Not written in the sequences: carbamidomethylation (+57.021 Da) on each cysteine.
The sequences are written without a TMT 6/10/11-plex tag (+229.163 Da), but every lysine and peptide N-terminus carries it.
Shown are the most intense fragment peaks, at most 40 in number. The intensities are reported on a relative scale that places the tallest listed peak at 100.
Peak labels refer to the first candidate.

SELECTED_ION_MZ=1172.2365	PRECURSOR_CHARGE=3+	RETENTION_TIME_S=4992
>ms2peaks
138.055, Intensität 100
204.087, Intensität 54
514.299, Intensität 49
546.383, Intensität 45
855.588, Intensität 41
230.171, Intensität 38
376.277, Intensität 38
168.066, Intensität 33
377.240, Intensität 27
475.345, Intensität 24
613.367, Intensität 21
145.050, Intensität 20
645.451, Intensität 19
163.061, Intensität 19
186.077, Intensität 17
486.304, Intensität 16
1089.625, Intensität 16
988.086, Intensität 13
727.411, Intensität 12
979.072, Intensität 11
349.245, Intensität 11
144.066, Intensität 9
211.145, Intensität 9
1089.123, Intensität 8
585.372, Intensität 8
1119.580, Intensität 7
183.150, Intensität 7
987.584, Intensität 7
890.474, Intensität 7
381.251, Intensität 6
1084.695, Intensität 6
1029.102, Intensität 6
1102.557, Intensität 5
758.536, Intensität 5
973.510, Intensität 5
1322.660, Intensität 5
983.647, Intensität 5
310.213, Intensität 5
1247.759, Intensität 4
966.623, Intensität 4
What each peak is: 138.055 = HexNAc fragment, 144.066 = HexNAc fragment, 168.066 = HexNAc-2H2O, 183.150 = int PL-CO, 186.077 = HexNAc-H2O, 204.087 = HexNAc, 211.145 = int PL, 230.171 = tag ion, 310.213 = int PLV, 349.245 = a1, 376.277 = y1, 377.240 = b1, 381.251 = int PLVA, 475.345 = y2, 486.304 = a2, 514.299 = b2, 546.383 = y3, 585.372 = a3, 613.367 = b3, 645.451 = y4, 727.411 = b4, 758.536 = y5, 855.588 = y6, 890.474 = b5, 966.623 = y7-NH3, 973.510 = b6-H2O, 983.647 = y7, 987.584 = Y0++, 988.086 = Y0++ iso1, 1084.695 = y8, 1089.123 = Y1++, 1089.625 = Y1++ iso1, 1102.557 = b7-NH3, 1119.580 = b7, 1247.759 = y9
First choice: FHVN[Glycan:HexNAc2Hex7]YTQPLVAVK (confidence 90%)
PTMs: an N-glycan of composition HexNAc2Hex7 on N4
Precursor error: +2.5 ppm
Matched intensity: 92%
Bonds covered: 12 of 12
From protein: Sodium/potassium-transporting ATPase subunit beta-2 (Atp1b2, P14231)
Protein positions: 235-247
Species: Mus musculus
Order not shown by the fragments: none

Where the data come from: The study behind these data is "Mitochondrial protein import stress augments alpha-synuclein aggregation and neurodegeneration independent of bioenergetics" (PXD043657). The sample is from Mus musculus. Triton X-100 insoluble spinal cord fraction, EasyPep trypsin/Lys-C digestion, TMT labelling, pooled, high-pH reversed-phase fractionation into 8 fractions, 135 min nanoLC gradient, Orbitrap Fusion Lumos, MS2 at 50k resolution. The sample: material: spinal cord, Triton X-100 insoluble fraction; extract: 0.5% Triton X-100 insoluble fraction. The protein sample was treated with trypsin for digestion. Data were collected on Orbitrap Fusion Lumos.